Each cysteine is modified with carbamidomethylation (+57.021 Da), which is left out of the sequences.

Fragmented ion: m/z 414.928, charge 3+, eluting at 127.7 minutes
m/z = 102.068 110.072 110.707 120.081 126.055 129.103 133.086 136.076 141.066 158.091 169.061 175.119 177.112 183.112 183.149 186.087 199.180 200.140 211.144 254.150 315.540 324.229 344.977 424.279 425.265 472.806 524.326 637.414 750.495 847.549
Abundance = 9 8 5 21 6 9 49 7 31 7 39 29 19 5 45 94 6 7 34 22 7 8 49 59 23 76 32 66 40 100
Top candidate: ANLPPLLVHLR
P(correct): 0.99
Matched intensity: 73%
Bonds covered: 8 of 10
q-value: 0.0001
Neutral mass: 1241.762 Da
Fragment assignments:
* 110.072 = imm(H)
* 158.091 = a2+
* 169.061 = b2-NH3+
* 175.119 = y1+
* 183.149 = int LP-CO
* 186.087 = b2+
* 211.144 = int LP
* 315.540 = y8+++
* 324.229 = int PLL
* 424.279 = y7++
* 425.265 = y3+
* 472.806 = y8++
* 524.326 = y4+
* 637.414 = y5+
* 750.495 = y6+
* 847.549 = y7+

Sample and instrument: The proteins underwent trypsin digestion. Mass spectrometer used: Q Exactive.